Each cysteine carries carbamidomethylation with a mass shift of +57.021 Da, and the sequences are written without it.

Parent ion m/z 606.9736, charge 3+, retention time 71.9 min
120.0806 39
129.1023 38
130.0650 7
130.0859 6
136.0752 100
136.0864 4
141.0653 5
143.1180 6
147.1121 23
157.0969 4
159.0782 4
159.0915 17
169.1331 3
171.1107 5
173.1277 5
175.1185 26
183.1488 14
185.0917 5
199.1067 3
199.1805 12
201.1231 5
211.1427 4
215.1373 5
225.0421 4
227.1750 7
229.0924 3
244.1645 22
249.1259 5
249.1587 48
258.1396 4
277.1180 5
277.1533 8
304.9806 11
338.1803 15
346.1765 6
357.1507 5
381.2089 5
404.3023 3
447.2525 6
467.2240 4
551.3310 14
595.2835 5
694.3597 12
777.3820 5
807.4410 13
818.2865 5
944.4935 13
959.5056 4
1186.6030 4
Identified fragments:
175.1185  y1
338.1803  y2
467.2240  y3
595.2835  y4
694.3597  y5
807.4410  y6
944.4935  y7
1186.6030  y9
277.1533  b2
249.1587  a2
229.0924  NN internal
357.1507  NNQ internal
136.0752  Y immonium
Possible sequences:
- YINNQLEHLVQEYR - 99%
Elemental formula: C81H123N23O25 | Theoretical neutral mass: 1817.9060 Da | Precursor mass error: -3.9 ppm | Explained intensity: 45% | Bond coverage: 9 of 13 | From protein: Intraflagellar transport protein 57 homolog (Ift57, Q8BXG3) | Residues: 306-319 | Organism: Mus musculus | Residues the ladder does not order: Y1-I2, N3-Q5, L6-E7

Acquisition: Sample from Mus musculus. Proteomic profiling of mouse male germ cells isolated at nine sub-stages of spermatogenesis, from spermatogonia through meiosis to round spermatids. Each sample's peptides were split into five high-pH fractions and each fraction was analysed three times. Recorded for this sample: material: male germ cells; fraction: fraction 3. Enzyme: trypsin. Recorded with HCD fragmentation (instrument: Q Exactive HF).